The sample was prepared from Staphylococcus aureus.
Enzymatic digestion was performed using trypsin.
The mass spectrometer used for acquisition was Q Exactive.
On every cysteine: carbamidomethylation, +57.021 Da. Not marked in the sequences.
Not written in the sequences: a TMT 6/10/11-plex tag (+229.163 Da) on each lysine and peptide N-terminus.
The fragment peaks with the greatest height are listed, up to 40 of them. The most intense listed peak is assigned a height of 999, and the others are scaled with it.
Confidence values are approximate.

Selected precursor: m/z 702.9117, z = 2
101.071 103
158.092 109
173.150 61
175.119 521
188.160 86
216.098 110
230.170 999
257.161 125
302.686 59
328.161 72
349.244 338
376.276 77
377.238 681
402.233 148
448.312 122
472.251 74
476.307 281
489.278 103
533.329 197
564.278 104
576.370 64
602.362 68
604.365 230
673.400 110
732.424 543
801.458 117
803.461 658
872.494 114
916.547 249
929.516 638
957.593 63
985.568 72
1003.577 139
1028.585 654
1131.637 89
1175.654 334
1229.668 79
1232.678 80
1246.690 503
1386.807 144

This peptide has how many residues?
The peptide has 11 residues.

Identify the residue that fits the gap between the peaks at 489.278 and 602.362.
A gap of 113.084 fits leucine or isoleucine (L/I), residue mass 113.084.

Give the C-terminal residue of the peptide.
Arginine, written R.

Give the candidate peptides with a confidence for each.
FVGAQAISQVR - 0.99

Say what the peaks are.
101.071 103 immonium Q
158.092 109 y1-NH3+
173.150 61 n/a
175.119 521 y1+
188.160 86 n/a
216.098 110 internal SQ
230.170 999 tag ion
257.161 125 y2-NH3+
302.686 59 n/a
328.161 72 internal GAQA
349.244 338 a1+
376.276 77 n/a
377.238 681 b1+
402.233 148 n/a
448.312 122 a2+
472.251 74 y4-NH3+
476.307 281 b2+
489.278 103 y4+
533.329 197 b3+
564.278 104 n/a
576.370 64 a4+
602.362 68 y5+
604.365 230 b4+
673.400 110 y6+
732.424 543 b5+
801.458 117 y7+
803.461 658 b6+
872.494 114 y8+
916.547 249 b7+
929.516 638 y9+
957.593 63 n/a
985.568 72 b8-H2O+
1003.577 139 b8+
1028.585 654 y10+
1131.637 89 b9+
1175.654 334 n/a
1229.668 79 n/a
1232.678 80 n/a
1246.690 503 n/a
1386.807 144 n/a

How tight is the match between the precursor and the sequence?
The m/z calculates to 702.9117, so the error is 0.0 ppm.

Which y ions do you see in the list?
y1, y4, y5, y6, y7, y8, y9 and y10.

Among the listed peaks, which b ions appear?
b1, b2, b3, b4, b5, b6, b7, b8 and b9.